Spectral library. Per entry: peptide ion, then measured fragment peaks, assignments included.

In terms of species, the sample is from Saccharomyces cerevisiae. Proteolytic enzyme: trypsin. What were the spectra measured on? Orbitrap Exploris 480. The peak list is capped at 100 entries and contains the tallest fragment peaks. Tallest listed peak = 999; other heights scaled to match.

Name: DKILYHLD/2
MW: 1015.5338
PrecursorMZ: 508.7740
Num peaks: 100
101.071 170
102.055 48
104.053 37
110.071 519 immonium H
120.081 308
129.102 999
130.087 65
136.076 165 immonium Y
139.122 31
142.123 64
143.118 107
147.113 118
156.077 31
159.093 30
171.114 34
175.120 322
181.134 102
184.109 71
185.129 190
185.166 57
187.144 175
196.147 35
197.129 108
199.108 33
199.181 63
202.083 39
209.092 181
210.027 33
213.124 34
213.159 59
214.155 77
215.102 31
215.139 136
223.155 41
226.119 408 b2-H2O
226.492 36
241.158 37
242.151 30
244.129 206 b2
247.130 82 y2
249.161 35
251.150 150
262.145 35
270.182 40
273.133 44
288.204 74
301.129 184
310.214 40
329.221 38 a3
339.204 91 b3-H2O
345.704 33
357.214 126 b3
360.235 34
384.187 358 y3
385.715 55 b6++
396.205 30
409.225 32
414.215 313 int LYH
425.266 74
451.263 30 y7++
452.211 100
470.299 46 b4
476.713 34
478.239 34
489.273 32
491.275 32
499.303 57
499.778 37
527.297 195 int ILYH
528.216 46
528.708 30
531.290 46
539.303 69
547.247 147 y4
574.168 67
575.170 90
576.165 40
591.318 85
626.342 155
633.363 64 b5
640.383 99
655.383 30
660.335 225 y5
685.381 40
687.241 48
688.259 61
690.402 90
691.387 34
692.365 140
741.366 83
747.370 44
770.422 122 b6
773.416 196 y6
801.328 71
802.319 34
805.453 35
814.409 71
855.412 85
902.378 59
903.413 53
Reliability: 0.99

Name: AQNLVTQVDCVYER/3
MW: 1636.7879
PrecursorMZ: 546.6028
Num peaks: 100
101.071 235 immonium Q
102.055 19 immonium E
112.087 16 immonium R-NH3
119.082 80
120.081 57
129.066 47
129.102 46
136.076 116 immonium Y
143.118 43
147.113 29
158.092 20 y1-NH3
159.092 31
166.050 23
173.094 20
173.129 25 int VT-CO
175.090 36
175.119 199 y1
183.077 86 b2-NH3
183.113 78 int VT-H2O
187.109 18 int VD-CO
187.145 26
191.049 33 int DC-CO
195.077 28
200.103 203 b2
200.139 183 int NL-CO
201.125 19 int VT
211.109 22
212.103 77 int TQ-H2O
214.119 24
215.103 36 int VD
215.140 16
219.044 38 int DC
226.494 33
228.134 130 int NL
230.113 156 int TQ
243.109 25 int QN
269.126 28
284.161 18
287.135 35 y2-NH3
293.114 35 int YE
297.119 31 b3-NH3
299.172 21
304.161 64 y2
305.171 98
310.177 17
311.173 38
314.145 226 b3
315.134 28
318.112 57 int VDC
326.137 23
327.202 104 int NLV
329.179 43
333.192 62
339.167 29
356.193 32 int QNL
382.208 22
384.188 24
393.211 22
398.240 24
399.235 101 a4
400.213 19
410.240 32
413.217 21
427.167 17
427.231 215 b4
428.227 47
432.187 21
438.236 25
444.211 35 int TQVD
450.198 69 y3-NH3
467.225 376 y3
481.277 38
497.228 40 y8-H2O++
498.307 51 a5
509.278 50 b5-NH3
510.271 40
521.274 20
526.300 134 b5
527.294 35
528.282 18
566.293 160 y4
592.313 25
609.336 51 b6-H2O
610.328 25
627.349 48 b6
638.330 31
669.303 507 y5
720.376 24
721.354 16
737.396 26 b7-H2O
738.381 39 b7-NH3
755.403 49 b7
766.316 45 y6-H2O
784.329 999 y6
865.394 33 y7-H2O
883.398 405 y7
994.430 81 y8-NH3
1011.458 70 y8
1112.508 74 y9
1211.579 31 y10
Reliability: 0.99

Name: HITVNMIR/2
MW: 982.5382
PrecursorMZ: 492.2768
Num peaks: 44
110.071 734 immonium H
129.103 13
138.066 58
155.081 11
158.093 15 y1-NH3
173.092 42
175.119 105 y1
178.134 97
201.087 92
206.129 30
223.155 744 a2
234.124 11
246.090 15 int NM
251.150 286 b2
271.176 23 y2-NH3
275.208 12
290.161 35
298.176 17
315.167 40 int TVN
336.227 33
352.198 16 b3
359.174 11 int NMI
369.249 11
392.768 11
397.244 12
419.241 11 y3
446.206 28 int TVNM
483.272 26 precursor-H2O++
516.259 28 y4-NH3
533.286 43 y4
565.309 19 b5
574.393 13
632.355 88 y5
671.446 119
689.376 46
696.352 20 b6
715.391 28 y6-H2O
716.385 33
733.403 999 y6
784.530 29
828.469 20 y7-H2O
829.462 16 y7-NH3
846.487 394 y7
856.476 11
Reliability: 0.99